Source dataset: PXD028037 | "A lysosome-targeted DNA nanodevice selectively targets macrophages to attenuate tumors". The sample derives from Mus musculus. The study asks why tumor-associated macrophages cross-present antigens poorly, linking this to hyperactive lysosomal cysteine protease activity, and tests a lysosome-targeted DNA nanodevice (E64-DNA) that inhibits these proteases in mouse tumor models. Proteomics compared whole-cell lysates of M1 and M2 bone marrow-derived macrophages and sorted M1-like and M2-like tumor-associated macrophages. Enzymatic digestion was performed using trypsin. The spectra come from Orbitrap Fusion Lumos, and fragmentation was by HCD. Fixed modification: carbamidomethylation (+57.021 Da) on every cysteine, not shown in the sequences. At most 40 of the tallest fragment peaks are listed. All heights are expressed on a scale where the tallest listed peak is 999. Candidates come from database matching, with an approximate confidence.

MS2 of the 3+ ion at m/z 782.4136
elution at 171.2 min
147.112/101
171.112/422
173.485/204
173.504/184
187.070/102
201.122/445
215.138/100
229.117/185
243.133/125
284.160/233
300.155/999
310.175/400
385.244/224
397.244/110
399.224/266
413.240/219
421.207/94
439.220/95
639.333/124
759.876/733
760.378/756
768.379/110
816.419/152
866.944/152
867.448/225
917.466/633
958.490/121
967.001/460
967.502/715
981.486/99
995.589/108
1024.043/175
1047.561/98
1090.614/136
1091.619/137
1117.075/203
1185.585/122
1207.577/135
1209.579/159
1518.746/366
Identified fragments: no assignments
Sequence: no confident match
Observed mass: 2344.219 Da